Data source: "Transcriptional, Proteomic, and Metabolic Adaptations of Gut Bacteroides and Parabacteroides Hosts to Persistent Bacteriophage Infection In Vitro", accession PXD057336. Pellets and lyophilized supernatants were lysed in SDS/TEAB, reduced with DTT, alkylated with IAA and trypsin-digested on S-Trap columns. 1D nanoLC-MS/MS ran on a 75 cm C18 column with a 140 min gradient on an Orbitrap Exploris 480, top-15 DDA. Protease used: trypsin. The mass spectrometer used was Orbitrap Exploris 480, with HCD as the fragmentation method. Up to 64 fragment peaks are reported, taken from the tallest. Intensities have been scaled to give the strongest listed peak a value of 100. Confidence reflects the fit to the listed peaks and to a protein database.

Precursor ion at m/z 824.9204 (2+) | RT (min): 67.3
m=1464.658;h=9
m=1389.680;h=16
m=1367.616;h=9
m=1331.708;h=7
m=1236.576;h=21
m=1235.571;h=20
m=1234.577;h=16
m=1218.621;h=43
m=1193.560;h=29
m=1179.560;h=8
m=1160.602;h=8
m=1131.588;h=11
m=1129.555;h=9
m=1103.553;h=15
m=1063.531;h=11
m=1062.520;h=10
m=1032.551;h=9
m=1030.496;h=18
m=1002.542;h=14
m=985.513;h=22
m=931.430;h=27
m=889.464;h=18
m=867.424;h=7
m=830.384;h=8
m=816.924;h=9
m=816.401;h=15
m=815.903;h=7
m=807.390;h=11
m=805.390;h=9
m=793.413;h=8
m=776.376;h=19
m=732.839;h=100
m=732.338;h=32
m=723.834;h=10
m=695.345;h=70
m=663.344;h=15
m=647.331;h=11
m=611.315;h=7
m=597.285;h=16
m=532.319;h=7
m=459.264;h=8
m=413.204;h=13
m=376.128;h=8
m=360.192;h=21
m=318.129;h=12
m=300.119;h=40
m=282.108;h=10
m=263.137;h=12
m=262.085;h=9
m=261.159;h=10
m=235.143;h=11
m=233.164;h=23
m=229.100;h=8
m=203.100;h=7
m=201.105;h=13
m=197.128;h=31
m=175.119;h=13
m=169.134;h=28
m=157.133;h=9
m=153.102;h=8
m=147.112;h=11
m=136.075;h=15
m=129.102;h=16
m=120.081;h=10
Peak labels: 147.112 = y1 +K | 647.331 = y5 | 776.376 = y6 +E | 889.464 = y7 +I | 1002.542 = y8 +L | 1131.588 = y9 +E | 1218.621 = y10 +S | 1331.708 = y11 +I | 318.129 = b3 +DTT | 129.102 = y1-H2O | 985.513 = y8-NH3 | 300.119 = b3-H2O | 413.204 = b4-H2O | 815.903 = precursor-H2O(2+) | 816.401 = precursor-NH3(2+)
ID: DTTISELIEDEKQK
Certainty: 99%
Close rivals: -
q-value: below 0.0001
Precursor neutral mass: 1647.826 Da
Residues the ladder does not order: D1-T3, D10-Q13